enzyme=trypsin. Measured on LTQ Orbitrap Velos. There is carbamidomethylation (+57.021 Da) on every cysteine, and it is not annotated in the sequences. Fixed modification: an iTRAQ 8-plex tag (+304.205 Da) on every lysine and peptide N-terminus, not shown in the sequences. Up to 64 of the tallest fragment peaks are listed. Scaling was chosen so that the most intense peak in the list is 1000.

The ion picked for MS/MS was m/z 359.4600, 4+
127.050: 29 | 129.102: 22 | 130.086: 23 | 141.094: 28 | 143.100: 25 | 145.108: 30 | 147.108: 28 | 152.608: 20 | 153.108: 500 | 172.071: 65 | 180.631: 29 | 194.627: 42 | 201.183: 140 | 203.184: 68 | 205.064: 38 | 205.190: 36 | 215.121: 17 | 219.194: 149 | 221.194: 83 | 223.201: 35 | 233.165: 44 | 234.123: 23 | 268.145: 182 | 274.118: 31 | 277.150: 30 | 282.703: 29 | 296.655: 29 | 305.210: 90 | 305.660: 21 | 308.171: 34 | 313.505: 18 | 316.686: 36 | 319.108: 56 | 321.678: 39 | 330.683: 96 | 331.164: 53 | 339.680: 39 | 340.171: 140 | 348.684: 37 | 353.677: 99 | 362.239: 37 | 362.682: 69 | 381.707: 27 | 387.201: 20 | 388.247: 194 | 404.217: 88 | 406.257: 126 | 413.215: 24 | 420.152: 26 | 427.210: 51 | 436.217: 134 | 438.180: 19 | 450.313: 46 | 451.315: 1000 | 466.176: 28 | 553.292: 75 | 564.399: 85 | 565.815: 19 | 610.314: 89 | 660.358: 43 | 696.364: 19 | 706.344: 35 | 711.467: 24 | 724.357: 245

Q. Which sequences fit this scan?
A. TM(ox)GNFIK
ID confidence: 0.99

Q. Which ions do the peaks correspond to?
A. y1 (451.315); y2 (564.399); y2^2+ (282.703); y3 (711.467); b1 (406.257); b2 (553.292); b3 (610.314); b4 (724.357); b4-CH4SO (660.358); b4-H2O (706.344); a4 (696.364); int M(ox)GN (319.108); int M(ox)GNF (466.176); whole tag (305.210)

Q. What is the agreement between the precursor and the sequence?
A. The m/z should be 359.4613 in theory, so the error is -3.7 ppm.

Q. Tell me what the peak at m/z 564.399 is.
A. Identity of m/z 564.399: y2 - the last 2 residues (IK), charge 1+.

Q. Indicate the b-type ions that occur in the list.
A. b1, b2, b3 and b4.

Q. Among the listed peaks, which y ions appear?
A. y1, y2 and y3.